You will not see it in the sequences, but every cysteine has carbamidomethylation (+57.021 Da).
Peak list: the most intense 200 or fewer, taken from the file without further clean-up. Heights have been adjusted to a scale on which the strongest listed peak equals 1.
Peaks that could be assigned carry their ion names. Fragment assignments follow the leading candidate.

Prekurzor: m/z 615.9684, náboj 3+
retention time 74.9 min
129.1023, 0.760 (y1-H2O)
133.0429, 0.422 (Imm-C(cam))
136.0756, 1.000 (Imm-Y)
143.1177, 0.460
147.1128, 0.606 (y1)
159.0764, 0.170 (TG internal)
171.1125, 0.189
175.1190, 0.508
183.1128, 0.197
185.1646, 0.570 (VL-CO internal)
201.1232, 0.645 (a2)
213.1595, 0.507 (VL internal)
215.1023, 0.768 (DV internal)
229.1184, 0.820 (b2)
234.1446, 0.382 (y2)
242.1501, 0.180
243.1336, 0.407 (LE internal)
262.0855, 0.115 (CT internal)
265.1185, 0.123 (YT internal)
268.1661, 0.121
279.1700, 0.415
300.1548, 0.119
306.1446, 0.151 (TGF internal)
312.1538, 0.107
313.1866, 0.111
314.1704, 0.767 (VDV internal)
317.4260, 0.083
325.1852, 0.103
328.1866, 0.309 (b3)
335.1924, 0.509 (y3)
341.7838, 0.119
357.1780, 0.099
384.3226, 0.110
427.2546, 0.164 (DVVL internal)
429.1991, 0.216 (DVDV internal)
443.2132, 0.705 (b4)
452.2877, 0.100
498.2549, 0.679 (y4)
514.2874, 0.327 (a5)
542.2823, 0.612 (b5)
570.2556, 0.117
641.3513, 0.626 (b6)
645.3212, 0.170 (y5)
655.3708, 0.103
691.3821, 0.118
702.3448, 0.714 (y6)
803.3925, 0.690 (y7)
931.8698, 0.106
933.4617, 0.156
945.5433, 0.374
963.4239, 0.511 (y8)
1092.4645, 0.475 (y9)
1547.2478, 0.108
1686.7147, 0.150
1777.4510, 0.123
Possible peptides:
- LDVDVVLECTGFYTSK | 99%
Formula: C82H128N18O28S | Calculated mass: 1844.8866 Da | Explained intensity: 77%

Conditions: Protease used: trypsin. Acquired on Q Exactive HF.